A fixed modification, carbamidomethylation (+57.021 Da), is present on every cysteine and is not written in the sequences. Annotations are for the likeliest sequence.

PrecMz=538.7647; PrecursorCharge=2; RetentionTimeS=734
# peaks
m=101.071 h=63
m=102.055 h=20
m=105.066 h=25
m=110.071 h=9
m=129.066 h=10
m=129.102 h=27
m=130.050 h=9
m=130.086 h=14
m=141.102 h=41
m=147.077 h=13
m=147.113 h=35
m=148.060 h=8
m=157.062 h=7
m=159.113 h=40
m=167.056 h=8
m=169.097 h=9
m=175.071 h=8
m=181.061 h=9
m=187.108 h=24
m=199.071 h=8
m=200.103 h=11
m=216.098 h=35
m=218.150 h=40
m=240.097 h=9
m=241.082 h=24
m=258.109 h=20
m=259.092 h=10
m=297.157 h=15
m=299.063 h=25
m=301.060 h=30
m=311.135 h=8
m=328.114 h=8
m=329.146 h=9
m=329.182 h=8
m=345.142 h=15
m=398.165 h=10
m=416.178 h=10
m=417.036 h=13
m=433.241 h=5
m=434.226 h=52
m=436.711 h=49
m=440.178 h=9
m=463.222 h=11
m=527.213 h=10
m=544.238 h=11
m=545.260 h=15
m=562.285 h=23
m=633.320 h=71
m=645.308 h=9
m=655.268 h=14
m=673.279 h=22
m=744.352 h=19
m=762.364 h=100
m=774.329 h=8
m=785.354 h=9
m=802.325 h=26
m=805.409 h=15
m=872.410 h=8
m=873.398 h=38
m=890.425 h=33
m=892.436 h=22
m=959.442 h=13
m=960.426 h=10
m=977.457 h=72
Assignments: 147.113 y(1) | 218.150 y(2) | 434.226 y(4) | 562.285 y(5) | 633.320 y(6) | 762.364 y(7) | 890.425 y(8) | 977.457 y(9) | 187.108 b(2) | 129.102 y(1)-H2O | 130.086 y(1)-NH3 | 329.182 y(3)-H2O | 545.260 y(5)-NH3 | 744.352 y(7)-H2O | 872.410 y(8)-H2O | 873.398 y(8)-NH3 | 436.711 y(8)-H2O 2+ | 959.442 y(9)-H2O | 960.426 y(9)-NH3 | 169.097 b(2)-H2O | 297.157 b(3)-H2O | 159.113 a(2) | 200.103 internal AQ | 216.098 internal SQ | 240.097 internal QE-H2O | 258.109 internal QE | 311.135 internal QEA-H2O | 329.146 internal QEA | 345.142 internal SQE | 416.178 internal SQEA | 101.071 immonium Q | 102.055 immonium E
Peptide: VSQEAQSEAK (99%)
Formula: C43H73N13O19; Theoretical neutral mass: 1075.5146 Da; Mass error: +0.3 ppm; Share of listed intensity explained: 67%; Backbone bonds with an ion: 8 of 9; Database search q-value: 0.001; Measured neutral mass: 1075.515 Da

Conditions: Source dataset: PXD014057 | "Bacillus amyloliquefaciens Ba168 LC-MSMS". The sample was prepared from Bacillus amyloliquefaciens. Sample details: strain: Ba168 (CGMCC 6462); material: culture supernatant proteins; medium: inorganic nitrogen medium (glucose, ammonium sulfate); time: 72 h; extract: ammonium sulfate precipitate, tryptic digest. Proteolysis was carried out with trypsin. Acquisition was done on Q Exactive.